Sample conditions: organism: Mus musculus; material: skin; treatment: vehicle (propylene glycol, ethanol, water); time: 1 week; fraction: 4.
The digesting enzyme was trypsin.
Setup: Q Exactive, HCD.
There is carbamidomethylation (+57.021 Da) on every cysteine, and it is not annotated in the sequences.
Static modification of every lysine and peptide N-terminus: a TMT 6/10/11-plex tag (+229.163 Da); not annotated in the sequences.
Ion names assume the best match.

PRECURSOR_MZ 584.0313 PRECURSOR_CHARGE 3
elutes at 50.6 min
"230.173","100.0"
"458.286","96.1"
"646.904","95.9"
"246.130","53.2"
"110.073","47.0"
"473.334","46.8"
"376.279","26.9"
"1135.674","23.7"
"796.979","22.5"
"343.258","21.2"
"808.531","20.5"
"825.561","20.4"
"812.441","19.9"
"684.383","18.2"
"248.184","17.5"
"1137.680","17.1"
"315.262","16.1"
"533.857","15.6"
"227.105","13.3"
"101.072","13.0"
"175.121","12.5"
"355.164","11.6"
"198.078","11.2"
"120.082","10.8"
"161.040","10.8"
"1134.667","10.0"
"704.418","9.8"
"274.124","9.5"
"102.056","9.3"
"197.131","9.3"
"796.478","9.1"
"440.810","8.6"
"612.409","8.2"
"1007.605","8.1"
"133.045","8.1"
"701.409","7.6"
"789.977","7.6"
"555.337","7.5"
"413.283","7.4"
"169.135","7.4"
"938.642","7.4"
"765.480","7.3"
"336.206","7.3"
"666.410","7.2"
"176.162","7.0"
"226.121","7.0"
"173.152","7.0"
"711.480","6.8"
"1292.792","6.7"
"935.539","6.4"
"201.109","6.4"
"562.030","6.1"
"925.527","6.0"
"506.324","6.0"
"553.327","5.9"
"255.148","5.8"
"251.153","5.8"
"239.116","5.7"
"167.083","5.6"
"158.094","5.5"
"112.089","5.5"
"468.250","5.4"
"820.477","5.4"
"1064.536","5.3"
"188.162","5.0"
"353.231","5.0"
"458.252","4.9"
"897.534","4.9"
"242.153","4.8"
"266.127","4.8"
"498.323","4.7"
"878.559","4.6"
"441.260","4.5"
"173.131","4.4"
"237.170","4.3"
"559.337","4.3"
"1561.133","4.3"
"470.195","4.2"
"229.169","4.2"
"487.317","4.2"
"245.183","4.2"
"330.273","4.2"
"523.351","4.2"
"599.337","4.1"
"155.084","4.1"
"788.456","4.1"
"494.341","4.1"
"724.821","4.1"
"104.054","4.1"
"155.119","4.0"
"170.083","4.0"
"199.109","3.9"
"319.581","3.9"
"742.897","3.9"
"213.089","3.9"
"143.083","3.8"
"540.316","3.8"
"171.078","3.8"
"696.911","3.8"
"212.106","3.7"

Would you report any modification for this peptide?
Negative.

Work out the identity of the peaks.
{"376.279": "y1+", "473.334": "y2+", "237.170": "y2++", "825.561": "y5+", "413.283": "y5++", "938.642": "y6+", "533.857": "y7++", "1292.792": "y9+", "646.904": "y9++", "704.418": "y10++", "343.258": "b1+", "458.286": "b2+", "555.337": "b3+", "684.383": "b4+", "812.441": "b5+", "925.527": "b6+", "612.409": "y3-NH3+", "711.480": "y4-NH3+", "808.531": "y5-NH3+", "315.262": "a1+", "897.534": "a6+", "353.231": "PVR internal", "355.164": "PEQ internal", "468.250": "PEQL internal", "470.195": "DPEQ internal", "101.072": "immonium Q", "102.056": "immonium E", "112.089": "immonium R-NH3", "230.173": "cleaved tag"}

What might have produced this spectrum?
LDPEQLPVRPK, 99%

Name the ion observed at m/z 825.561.
Peak at m/z 825.561, assigned y5+: the last 5 residues (PVRPK), charge 1+.

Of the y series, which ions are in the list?
y1, y2, y5, y6, y7, y9 and y10.

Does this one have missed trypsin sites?
Zero.

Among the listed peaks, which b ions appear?
b1, b2, b3, b4, b5 and b6.